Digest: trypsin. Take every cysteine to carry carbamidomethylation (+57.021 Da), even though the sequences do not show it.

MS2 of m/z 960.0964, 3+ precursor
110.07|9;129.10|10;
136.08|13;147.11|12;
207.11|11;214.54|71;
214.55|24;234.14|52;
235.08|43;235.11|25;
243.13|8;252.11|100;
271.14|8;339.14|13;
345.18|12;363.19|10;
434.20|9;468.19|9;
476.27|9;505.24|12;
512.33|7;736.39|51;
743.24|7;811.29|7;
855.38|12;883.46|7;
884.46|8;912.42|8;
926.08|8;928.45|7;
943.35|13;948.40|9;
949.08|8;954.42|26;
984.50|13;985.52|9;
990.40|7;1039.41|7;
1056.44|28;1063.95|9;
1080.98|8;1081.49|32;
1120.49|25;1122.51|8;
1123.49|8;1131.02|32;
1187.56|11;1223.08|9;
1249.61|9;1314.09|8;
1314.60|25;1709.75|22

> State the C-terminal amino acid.
Lysine [K].

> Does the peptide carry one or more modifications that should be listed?
Negative.

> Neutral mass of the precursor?
In daltons, 2877.267, from (m/z − 1.00728) × 3.

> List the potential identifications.
NHSECDSLLIGDQCGAHTFPYLESK (prob. 99%)

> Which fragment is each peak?
imm(H): 110.07
y1-H2O: 129.10
imm(Y): 136.08
y1: 147.11
y2: 234.14
b2-NH3: 235.08
internal LE: 243.13
b2: 252.11
b3: 339.14
y3-H2O: 345.18
y3: 363.19
b4: 468.19
y4: 476.27
y6: 736.39
b6: 743.24
y15++: 855.38
y7: 883.46
y7 isotope: 884.46
b8: 943.35
precursor-NH3+++: 954.42
y8: 984.50
b9-NH3: 1039.41
b9: 1056.44
y11: 1249.61
y23++: 1314.09
y23++ isotope: 1314.60
y15: 1709.75